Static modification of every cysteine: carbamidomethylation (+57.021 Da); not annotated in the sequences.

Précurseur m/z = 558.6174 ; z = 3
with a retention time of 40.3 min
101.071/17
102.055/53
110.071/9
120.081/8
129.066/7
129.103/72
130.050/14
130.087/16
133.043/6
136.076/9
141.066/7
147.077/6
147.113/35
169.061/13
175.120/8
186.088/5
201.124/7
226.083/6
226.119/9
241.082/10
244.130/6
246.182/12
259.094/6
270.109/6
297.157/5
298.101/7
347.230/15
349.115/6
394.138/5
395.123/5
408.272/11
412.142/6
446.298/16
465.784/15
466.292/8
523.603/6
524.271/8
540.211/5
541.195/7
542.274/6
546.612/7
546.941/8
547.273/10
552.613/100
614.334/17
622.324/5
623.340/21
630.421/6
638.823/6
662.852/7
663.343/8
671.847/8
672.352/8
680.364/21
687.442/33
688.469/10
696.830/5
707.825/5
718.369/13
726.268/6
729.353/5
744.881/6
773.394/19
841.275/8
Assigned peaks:
y1 +K	147.113
y2 +V	246.182
y3 +T	347.230
y4 +V	446.298
y6 +AI	630.421
y7 +G	687.442
y8^2+ +K	408.272
y9^2+ +D	465.784
y12^2+ +EGE	623.340
y13^2+ +N	680.364
y14^2+ +E	744.881
y15^2+ +G	773.394
b2 +QG	186.088
y1-H2O	129.103
y1-NH3	130.087
y12-H2O^2+	614.334
y13-NH3^2+	671.847
b2-NH3	169.061
b3-NH3	298.101
b5-H2O	540.211
b5-NH3	541.195
b7-H2O	726.268
a1	101.071
precursor-H2O^3+	552.613
internal GA	129.066
internal VT	201.124
internal DK	244.130
immonium E	102.055
y13-NH3^2+ M+1	672.352
Candidate: QGENEGEDKGAIVTVK - 99%
PTMs: none | Cleavages seen: 12 of 15 | Neutral mass: 1672.830 Da | Specificity: one end was not made by the enzyme | Residues whose order the peaks leave open: E5-E7, A11-I12

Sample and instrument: Sample details: material: tempeh; extract: SDS lysate, S-Trap tryptic peptides. For digestion, trypsin was used. Instrument and fragmentation method: Orbitrap Exploris 480, HCD.